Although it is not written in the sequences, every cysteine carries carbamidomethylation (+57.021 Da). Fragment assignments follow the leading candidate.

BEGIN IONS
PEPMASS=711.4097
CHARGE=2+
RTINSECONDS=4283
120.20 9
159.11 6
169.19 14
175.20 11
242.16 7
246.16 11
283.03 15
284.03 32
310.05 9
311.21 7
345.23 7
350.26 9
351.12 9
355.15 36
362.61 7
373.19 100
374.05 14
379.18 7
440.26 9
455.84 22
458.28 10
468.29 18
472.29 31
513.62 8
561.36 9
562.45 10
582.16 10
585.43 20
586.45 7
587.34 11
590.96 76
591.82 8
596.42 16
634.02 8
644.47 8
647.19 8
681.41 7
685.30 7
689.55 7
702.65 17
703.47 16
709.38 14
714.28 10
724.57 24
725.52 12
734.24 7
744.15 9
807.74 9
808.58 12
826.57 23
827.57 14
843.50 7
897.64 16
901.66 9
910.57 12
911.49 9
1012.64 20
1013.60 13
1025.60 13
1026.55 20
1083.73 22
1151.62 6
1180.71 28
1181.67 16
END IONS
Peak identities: 175.20 is y1, 242.16 is b3, 373.19 is y3, 374.05 is y3 isotope, 472.29 is y4, 585.43 is y5, 586.45 is y5 isotope, 590.96 is y11++, 596.42 is b7, 681.41 is a8, 702.65 is parent-H2O++, 709.38 is b8, 808.58 is y7-H2O, 826.57 is y7, 827.57 is y7 isotope, 897.64 is y8, 1012.64 is y9, 1013.60 is y9 isotope, 1083.73 is y10, 1180.71 is y11, 1181.67 is y11 isotope
Candidate sequences:
* AGLPADAIQLVPTR	99%
Elemental formula: C63H108N18O19; Theoretical neutral mass: 1420.8038 Da; Error: +0.7 ppm; Intensity explained: 49%; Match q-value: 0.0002; Protein: Gamma-glutamyl phosphate reductase (proA, A9W6Q2); Protein positions: 184-197; Organism: Methylorubrum extorquens; Precursor neutral mass: 1420.805 Da; Residues the ladder does not order: A1-L3, P12-T13

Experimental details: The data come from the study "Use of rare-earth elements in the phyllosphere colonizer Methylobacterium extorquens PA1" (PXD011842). This sample is of Methylorubrum extorquens PA1 origin. The sample: strain: PA1; material: bacterial cells. Proteins were proteolysed with trypsin. Setup: Orbitrap Fusion, HCD. Fragment masses are of low resolution, good to about 0.5 m/z.